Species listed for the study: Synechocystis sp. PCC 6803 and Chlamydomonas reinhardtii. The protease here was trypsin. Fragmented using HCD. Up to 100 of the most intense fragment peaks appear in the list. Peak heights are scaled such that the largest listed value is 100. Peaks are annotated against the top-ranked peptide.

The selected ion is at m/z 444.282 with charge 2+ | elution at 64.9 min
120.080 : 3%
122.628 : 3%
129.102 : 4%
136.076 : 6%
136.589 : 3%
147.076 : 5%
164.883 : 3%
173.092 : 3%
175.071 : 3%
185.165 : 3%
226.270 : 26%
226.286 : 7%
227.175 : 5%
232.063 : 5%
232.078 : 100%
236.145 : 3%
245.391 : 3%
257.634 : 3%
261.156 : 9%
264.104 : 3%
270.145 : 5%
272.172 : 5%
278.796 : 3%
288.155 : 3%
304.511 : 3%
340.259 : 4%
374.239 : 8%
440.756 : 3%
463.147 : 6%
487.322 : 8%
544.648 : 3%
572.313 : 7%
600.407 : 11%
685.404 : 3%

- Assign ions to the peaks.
  - 261.16: y2
- 374.24: y3
- 487.32: y4
- 600.41: y5
- 175.07: b2
- 288.16: b3
- 129.10: y1-H2O
- 270.15: b3-H2O
- 147.08: a2

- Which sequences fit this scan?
  * SSLLLLNK, probability 99%

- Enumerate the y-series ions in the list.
  y2, y3, y4 and y5.

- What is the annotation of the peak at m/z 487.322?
  The peak at m/z 487.322 is y4: the last 4 residues (LLNK), charge 1+.

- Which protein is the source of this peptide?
  CP-type G domain-containing protein (CHLRE_16g680944v5, A0A2K3CU15, Chlamydomonas reinhardtii), residues 206 to 213.

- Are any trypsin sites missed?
  None were missed.